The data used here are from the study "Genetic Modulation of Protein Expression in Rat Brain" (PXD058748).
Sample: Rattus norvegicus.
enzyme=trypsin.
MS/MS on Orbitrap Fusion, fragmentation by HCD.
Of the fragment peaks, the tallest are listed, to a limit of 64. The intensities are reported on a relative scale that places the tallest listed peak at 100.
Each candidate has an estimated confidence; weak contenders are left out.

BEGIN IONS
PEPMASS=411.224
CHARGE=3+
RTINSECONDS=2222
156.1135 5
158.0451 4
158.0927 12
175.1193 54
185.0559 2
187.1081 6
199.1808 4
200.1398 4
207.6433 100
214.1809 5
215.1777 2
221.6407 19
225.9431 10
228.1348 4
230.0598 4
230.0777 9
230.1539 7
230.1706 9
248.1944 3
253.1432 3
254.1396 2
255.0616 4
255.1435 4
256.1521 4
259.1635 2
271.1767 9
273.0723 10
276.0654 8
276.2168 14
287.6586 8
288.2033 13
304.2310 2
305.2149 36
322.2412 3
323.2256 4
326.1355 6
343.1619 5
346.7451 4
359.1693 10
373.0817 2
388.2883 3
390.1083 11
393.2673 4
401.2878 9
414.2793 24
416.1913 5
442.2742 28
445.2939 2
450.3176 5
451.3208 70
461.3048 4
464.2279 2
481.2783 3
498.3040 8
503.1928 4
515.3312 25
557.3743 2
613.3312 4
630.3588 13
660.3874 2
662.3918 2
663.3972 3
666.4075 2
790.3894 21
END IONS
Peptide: [TMTpro]-HC[Carbamidomethyl]DNLLR
Assignment confidence: 0.99
Could also be: -
Modified residues: a TMTpro tag on the N-terminus and carbamidomethylation on C2; Molecular formula: C45[13C]7H87N15[15N]2O15S; Matched intensity: 46%; Backbone bonds with an ion: 6 of 6; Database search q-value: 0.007; Residues whose order the peaks leave open: none
Peak identities: 175.1193 y1; 288.2033 y2; 401.2878 y3; 515.3312 y4; 630.3588 y5; 790.3894 y6; 442.2742 b1; 221.6407 b1^2; 359.1693 b3^2; 416.1913 b4^2; 158.0927 y1-NH3; 271.1767 y2-NH3; 498.3040 y4-NH3; 613.3312 y5-NH3; 414.2793 a1; 343.1619 DNL internal; 390.1083 C[Carbamidomethyl]DN internal; 503.1928 C[Carbamidomethyl]DNL internal; 305.2149 cleaved tag